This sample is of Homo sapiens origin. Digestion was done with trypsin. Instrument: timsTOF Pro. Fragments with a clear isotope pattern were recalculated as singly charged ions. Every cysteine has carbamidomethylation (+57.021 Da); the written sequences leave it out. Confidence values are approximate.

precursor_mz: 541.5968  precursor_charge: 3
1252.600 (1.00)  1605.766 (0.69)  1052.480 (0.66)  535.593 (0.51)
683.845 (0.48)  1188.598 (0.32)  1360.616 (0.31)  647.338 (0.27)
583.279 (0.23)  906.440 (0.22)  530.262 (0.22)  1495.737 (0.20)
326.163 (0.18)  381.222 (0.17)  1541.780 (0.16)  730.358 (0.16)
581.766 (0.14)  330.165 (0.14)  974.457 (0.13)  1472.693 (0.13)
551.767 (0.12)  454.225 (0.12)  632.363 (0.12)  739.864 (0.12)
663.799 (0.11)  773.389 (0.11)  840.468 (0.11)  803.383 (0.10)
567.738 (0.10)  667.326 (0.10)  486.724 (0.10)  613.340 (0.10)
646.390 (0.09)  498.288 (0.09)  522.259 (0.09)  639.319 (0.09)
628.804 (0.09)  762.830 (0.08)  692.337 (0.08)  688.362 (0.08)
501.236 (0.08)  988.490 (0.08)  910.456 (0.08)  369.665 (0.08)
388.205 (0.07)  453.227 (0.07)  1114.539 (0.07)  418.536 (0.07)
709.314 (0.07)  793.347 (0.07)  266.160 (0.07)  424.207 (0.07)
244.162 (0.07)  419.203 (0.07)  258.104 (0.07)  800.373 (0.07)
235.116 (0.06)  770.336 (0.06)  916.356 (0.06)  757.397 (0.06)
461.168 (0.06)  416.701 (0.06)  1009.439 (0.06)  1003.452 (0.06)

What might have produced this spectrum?
1) QEISIM[Oxidation]NCLHHPK (secure)

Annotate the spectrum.
y2 = 244.162, y3 = 381.222, y7 2+ = 453.227, y8 = 1052.480, y9 2+ = 583.279, y10 = 1252.600, b2 = 258.104, precursor-H2O 3+ = 535.593, int. EIS = 330.165, int. LHH = 388.205

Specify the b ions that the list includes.
b2.

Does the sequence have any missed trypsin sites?
None were missed.

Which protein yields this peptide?
Myosin light chain kinase, smooth muscle (MYLK, Q15746), residues 1508 to 1520.